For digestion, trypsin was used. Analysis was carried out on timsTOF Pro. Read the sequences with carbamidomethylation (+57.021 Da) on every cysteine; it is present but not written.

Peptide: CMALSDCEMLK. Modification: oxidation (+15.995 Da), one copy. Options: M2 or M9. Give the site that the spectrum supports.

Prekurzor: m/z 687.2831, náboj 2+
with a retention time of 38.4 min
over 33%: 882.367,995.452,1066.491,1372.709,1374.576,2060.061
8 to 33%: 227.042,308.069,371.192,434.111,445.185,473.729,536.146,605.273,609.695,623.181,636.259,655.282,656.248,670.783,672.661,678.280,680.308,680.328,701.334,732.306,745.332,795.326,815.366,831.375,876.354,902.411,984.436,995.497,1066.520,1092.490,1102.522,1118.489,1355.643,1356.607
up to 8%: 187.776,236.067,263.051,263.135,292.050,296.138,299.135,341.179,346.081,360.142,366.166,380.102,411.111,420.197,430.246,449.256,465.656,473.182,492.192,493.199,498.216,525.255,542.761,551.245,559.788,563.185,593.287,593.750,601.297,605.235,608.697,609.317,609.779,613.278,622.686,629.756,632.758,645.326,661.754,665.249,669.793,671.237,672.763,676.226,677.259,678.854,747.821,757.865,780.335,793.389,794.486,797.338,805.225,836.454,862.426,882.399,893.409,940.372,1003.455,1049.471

Answer: M2 (CM(+15.99)ALSDCEMLK). M2 accounts for y7 at 882.367, y8 at 995.452 and y9 at 1066.491, which M9 cannot do.

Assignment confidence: 99%
What each peak is: b2 = 308.07; b4 = 492.19; int. DCEM = 536.15; p-CH4SO++ = 655.28; p-H2O++ = 678.28; y5 = 680.31; y6 = 795.33; y7 = 882.37; y8 = 995.45; y9-NH3 = 1049.47; y9 = 1066.49